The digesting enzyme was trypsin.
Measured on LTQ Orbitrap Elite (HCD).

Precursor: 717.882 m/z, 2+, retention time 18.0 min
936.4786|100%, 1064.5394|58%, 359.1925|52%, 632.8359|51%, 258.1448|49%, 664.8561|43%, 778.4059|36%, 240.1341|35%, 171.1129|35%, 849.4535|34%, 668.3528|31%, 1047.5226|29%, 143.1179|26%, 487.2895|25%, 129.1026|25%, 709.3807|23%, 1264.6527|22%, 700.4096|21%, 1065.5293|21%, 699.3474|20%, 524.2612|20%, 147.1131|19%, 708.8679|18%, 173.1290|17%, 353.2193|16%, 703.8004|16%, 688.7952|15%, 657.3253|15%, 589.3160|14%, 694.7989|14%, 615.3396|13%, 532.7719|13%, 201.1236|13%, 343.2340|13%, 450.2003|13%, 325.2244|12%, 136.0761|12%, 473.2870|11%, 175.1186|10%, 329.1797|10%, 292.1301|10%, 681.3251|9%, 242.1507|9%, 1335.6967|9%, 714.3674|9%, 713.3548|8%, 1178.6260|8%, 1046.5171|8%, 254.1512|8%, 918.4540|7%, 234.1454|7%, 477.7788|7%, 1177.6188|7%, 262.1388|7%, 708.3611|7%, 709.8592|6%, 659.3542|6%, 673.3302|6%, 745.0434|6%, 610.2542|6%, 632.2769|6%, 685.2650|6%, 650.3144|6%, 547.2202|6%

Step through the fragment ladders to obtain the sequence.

Precursor m/z 717.882 at 2+ works out to 1433.749 Da neutral mass.

Beginning at water plus a proton (19.018), read the y ions from the C-terminus:
y1 147.1131: +128.0953 = K
y2 262.1388: +115.0257 = D
y3 359.1925: +97.0537 = P
y4 487.2895: +128.0970 = K
y5 615.3396: +128.0501 = Q
y6 778.4059: +163.0663 = Y
y7 849.4535: +71.0476 = A
y8 936.4786: +87.0251 = S
y9 1064.5394: +128.0608 = Q
y10 1177.6188: +113.0794 = L/I
y11 1264.6527: +87.0339 = S
y12 1335.6967: +71.0440 = A
Between the last y ion and the whole peptide (MH+): 99.06 = V

b ladder as read from the N-terminus, with a proton (1.007) as the base:
b2 171.1129: +170.1056 = perhaps A + V, or G + L/I (order unknown)
b3 258.1448: +87.0319 = S

VASLQSAYQKPDK matches; calculated mass 1433.751 Da. Telling L from I takes more than these masses.

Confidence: confident
Assigned peaks: 129.1026 [y_1-H2O]; 136.0761 [Y immonium]; 143.1179 [a_2]; 147.1131 [y_1]; 171.1129 [b_2]; 173.1290 [int. SL-CO]; 201.1236 [int. SL]; 240.1341 [b_3-H2O]; 242.1507 [int. LQ]; 258.1448 [b_3]; 262.1388 [y_2]; 292.1301 [int. YQ]; 329.1797 [int. SLQ]; 353.2193 [b_4-H2O]; 359.1925 [y_3]; 450.2003 [int. QSAY]; 487.2895 [y_4]; 524.2612 [y_9-NH3 2+]; 532.7719 [y_9 2+]; 589.3160 [y_10 2+]; 615.3396 [y_5]; 632.8359 [y_11 2+]; 659.3542 [y_12-H2O 2+]; 668.3528 [y_12 2+]; 708.8679 [parent-H2O 2+]; 709.3807 [parent-NH3 2+]; 778.4059 [y_6]; 849.4535 [y_7]; 918.4540 [y_8-H2O]; 936.4786 [y_8]; 1046.5171 [y_9-H2O]; 1047.5226 [y_9-NH3]; 1064.5394 [y_9]; 1177.6188 [y_10]; 1178.6260 [y_10 isotope]; 1264.6527 [y_11]; 1335.6967 [y_12]